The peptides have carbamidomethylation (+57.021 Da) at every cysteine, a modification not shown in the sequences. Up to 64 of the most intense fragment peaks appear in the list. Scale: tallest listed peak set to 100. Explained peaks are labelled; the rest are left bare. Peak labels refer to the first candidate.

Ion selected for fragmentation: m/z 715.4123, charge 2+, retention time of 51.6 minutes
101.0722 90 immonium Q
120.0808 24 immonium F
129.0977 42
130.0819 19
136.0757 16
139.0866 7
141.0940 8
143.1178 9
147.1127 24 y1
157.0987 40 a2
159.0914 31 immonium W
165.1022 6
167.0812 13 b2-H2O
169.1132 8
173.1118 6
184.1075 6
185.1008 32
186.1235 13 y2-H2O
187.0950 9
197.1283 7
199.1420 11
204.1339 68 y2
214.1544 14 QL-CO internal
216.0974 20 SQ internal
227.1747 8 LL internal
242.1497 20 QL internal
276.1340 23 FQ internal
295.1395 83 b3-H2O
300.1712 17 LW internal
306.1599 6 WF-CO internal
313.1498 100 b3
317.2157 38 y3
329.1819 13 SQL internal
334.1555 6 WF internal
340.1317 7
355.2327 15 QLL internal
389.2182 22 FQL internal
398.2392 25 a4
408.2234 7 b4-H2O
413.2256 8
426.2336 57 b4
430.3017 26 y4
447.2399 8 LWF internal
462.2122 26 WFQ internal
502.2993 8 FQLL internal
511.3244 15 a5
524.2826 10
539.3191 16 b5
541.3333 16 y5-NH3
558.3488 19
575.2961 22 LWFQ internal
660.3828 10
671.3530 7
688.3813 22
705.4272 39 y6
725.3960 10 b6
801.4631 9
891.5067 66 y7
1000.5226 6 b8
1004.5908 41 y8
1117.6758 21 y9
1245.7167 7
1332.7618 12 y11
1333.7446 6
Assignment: PSQLLWFQLLGK (high)
Modified residues: none
Formula: C70H108N16O16
Calculated monoisotopic mass: 1428.8129 Da
Precursor mass error: -2.0 ppm
Matched intensity: 79%
Bond coverage: 9 of 11
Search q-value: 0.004
Observed mass: 1428.810 Da
Order not shown by the fragments: S2-Q3, F7-Q8

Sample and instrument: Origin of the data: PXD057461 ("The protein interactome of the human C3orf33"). Sample from Homo sapiens. Recorded for this sample: strain: U2OS; material: cells; genotype: stable expression of 3xFlag-tagged C3orf33; treatment: anti-Flag affinity purification; medium: DMEM high glucose with 10% FBS; extract: anti-Flag bead eluate (3xFlag peptide competition). Proteolysis was carried out with trypsin. Mass spectrometer: Q Exactive.